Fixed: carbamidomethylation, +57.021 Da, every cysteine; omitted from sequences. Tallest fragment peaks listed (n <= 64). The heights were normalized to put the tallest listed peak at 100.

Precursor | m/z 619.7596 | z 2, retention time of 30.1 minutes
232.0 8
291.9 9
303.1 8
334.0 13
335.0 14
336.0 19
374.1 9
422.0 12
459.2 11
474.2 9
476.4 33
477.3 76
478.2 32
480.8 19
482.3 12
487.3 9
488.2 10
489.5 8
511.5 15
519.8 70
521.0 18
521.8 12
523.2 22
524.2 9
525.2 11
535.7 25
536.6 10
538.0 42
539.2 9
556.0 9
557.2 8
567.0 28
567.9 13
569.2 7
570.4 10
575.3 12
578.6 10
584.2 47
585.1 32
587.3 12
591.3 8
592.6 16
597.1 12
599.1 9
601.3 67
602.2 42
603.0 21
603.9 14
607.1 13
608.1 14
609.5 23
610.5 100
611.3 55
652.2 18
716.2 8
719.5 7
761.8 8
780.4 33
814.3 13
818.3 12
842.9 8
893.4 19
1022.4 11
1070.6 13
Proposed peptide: SEELQECMGR - 99%
Modified residues: only the fixed ones | Chemical formula: C47H79N15O20S2 | Precursor error: -1.7 ppm | Bonds covered: 6 of 9 | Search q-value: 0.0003
Annotated peaks: 232.0 = y2, 459.2 = b4, 523.2 = y4, 524.2 = y4 M+1, 569.2 = b5-H2O, 587.3 = b5, 610.5 = parent-H2O 2+, 652.2 = y5, 716.2 = b6, 780.4 = y6, 893.4 = y7, 1022.4 = y8

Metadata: Proteins were digested with trypsin. MS/MS fragmentation: CID. Fragments were measured at unit resolution, so match them within 0.5 m/z.